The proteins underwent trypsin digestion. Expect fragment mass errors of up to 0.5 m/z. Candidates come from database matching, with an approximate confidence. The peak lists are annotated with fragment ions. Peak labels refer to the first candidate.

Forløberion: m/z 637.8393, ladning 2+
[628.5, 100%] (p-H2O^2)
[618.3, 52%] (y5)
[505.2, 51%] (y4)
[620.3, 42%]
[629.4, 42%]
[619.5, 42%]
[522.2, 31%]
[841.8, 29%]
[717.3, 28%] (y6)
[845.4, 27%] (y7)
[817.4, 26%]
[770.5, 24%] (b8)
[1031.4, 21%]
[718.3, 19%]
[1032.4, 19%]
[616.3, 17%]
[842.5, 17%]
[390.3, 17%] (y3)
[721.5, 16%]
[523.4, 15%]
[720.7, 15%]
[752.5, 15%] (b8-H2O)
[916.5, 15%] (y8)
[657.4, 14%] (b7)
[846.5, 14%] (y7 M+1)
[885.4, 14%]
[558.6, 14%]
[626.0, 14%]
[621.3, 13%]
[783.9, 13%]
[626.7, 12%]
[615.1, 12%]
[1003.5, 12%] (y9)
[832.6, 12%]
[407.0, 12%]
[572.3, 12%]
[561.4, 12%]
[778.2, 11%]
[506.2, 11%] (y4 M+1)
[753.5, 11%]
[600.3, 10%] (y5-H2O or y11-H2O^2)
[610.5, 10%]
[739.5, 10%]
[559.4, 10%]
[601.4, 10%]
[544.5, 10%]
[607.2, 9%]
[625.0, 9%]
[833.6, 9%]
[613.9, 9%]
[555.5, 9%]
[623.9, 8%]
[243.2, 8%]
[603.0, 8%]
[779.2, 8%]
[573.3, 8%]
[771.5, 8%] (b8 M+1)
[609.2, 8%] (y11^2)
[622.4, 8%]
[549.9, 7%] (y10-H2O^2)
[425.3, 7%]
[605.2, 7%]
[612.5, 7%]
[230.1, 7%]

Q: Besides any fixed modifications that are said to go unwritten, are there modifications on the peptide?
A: No, there is none to report.

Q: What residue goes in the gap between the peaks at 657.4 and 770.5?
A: Observed difference: 113.1. Matching residue: leucine or isoleucine (L/I). Residue mass: 113.1.

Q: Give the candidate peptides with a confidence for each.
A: {"GTLSAQVLDSQR": "almost certain, 99%"}

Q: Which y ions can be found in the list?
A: y3, y4, y5, y6, y7, y8, y9 and y11.

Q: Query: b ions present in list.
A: b7 and b8.